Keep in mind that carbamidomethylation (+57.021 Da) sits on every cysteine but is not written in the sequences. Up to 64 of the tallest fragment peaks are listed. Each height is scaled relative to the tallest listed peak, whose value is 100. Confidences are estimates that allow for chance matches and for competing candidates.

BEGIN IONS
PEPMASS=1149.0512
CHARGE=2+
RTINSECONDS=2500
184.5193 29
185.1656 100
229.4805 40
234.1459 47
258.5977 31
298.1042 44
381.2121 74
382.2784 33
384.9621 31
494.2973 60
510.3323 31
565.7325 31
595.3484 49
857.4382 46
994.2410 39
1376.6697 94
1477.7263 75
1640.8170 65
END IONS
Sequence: LVEGEEYTYDNEFLTIFSK
Conf.: 90%
Next best: none
Error: +4.0 ppm
Measured neutral mass: 2296.088 Da
Order taken from the database: L1-E6, Y9-L14, S18-K19
Fragment assignments: 185.1656 a2 | 234.1459 y2 | 381.2121 y3 | 494.2973 y4 | 595.3484 y5 | 1376.6697 y11 | 1477.7263 y12 | 1640.8170 y13

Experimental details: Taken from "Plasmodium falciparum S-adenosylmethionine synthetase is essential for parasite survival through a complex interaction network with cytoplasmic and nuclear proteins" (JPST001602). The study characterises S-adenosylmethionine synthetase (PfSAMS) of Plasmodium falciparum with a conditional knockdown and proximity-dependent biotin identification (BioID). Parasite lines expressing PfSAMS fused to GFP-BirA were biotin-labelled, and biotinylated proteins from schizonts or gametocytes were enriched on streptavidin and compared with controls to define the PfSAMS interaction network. Sample details: organism: Plasmodium falciparum; strain: NF54; extract: streptavidin pull-down of biotinylated proteins; method: nanoLC-MS/MS Orbitrap Exploris 480 DDA positive mode. Digest: trypsin. The peptide ions were fragmented by HCD.